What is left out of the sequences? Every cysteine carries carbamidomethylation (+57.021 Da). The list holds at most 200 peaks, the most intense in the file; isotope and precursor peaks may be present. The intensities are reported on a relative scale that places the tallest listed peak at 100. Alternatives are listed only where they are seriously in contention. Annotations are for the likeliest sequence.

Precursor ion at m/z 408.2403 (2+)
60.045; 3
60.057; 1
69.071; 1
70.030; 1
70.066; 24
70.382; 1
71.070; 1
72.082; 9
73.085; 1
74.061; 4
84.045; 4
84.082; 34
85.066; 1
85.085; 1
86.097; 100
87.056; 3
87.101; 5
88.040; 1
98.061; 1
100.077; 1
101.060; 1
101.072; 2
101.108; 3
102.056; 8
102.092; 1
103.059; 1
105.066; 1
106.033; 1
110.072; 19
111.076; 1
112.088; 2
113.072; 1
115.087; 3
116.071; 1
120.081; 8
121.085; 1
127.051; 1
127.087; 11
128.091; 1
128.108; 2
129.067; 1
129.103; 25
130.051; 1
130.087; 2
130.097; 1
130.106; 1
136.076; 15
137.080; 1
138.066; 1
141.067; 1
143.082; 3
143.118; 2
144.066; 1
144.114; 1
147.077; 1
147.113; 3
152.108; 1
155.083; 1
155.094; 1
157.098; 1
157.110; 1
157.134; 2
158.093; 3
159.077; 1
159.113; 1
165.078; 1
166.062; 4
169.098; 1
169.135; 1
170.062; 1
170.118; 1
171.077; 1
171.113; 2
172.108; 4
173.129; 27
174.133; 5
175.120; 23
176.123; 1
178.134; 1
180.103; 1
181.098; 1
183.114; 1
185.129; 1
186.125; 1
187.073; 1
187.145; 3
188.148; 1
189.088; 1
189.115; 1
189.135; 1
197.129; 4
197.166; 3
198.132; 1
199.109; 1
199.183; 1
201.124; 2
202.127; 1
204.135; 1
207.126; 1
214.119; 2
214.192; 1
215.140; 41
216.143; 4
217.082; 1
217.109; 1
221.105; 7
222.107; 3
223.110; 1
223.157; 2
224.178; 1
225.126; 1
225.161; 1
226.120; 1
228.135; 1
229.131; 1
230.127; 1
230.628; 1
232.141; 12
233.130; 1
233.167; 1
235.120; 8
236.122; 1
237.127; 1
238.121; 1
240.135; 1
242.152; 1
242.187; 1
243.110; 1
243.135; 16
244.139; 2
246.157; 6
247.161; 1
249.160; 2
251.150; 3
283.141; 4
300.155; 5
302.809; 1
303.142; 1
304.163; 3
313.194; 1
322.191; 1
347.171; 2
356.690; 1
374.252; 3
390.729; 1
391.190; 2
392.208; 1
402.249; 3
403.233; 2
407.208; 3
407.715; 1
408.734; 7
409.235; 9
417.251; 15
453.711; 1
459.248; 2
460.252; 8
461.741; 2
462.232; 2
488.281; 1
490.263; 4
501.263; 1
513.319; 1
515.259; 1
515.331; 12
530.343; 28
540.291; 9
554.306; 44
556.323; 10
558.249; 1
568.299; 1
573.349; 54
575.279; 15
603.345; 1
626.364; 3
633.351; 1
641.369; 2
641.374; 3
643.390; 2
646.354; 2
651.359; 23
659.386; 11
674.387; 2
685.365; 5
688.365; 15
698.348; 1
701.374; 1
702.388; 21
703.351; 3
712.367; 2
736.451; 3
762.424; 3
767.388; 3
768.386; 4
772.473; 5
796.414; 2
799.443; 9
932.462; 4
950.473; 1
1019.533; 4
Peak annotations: 72.082 -> immonium V, 73.085 -> immonium V iso1, 84.045 -> immonium E-H2O, 86.097 -> immonium L/I, 87.101 -> immonium L/I iso1, 102.056 -> immonium E, 103.059 -> immonium E iso1, 112.088 -> immonium R-NH3, 157.110 -> y1-H2O+, 158.093 -> y1-NH3+, 175.120 -> y1+, 176.123 -> y1+ iso1, 215.140 -> a2+, 216.143 -> a2+ iso1, 225.126 -> b2-H2O+, 229.131 -> y2-NH3+, 243.135 -> b2+, 244.139 -> b2+ iso1, 246.157 -> y2+, 247.161 -> y2+ iso1, 300.155 -> b3+, 417.251 -> y3+, 556.323 -> y5-NH3+, 573.349 -> y5+, 641.369 -> b6+, 685.365 -> y6-NH3+, 702.388 -> y6+
Match: LEGVK[Carbamyl]AR [strong]
Modifications: carbamylation on K5
Elemental formula: C34H62N12O11
Theoretical neutral mass: 814.4661 Da
Intensity explained: 36%
Observed mass: 814.466 Da
Residues whose order the peaks leave open: none

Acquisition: Sample: Enterobacter cloacae. Proteins were digested with trypsin. Instrument = Q Exactive Plus. The software merged each recognised isotope cluster into one peak at charge 1.